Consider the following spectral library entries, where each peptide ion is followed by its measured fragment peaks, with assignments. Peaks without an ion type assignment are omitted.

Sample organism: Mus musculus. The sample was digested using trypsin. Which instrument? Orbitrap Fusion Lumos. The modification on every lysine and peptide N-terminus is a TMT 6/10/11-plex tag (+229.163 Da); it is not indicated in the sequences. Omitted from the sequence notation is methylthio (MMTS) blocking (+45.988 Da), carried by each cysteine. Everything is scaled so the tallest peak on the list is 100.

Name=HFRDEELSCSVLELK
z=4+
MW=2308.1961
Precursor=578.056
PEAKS
376.275  100 y1
489.359  82 y2
740.331  71 b10++
731.326  66 b10-H2O++
230.170  58 intact tag
618.402  52 y3
696.815  24 b9++
789.865  23 b11++
622.317  20 b8++
781.360  20 b11-H2O++ isotope
731.486  17 y4
780.859  16 b11-H2O++
102.055  15 E immonium
120.080  11 F immonium
110.071  11 H immonium
522.258  11 b6++
613.312  10 b8-H2O++
600.391  8 y3-H2O
Confidence in the match: 0.99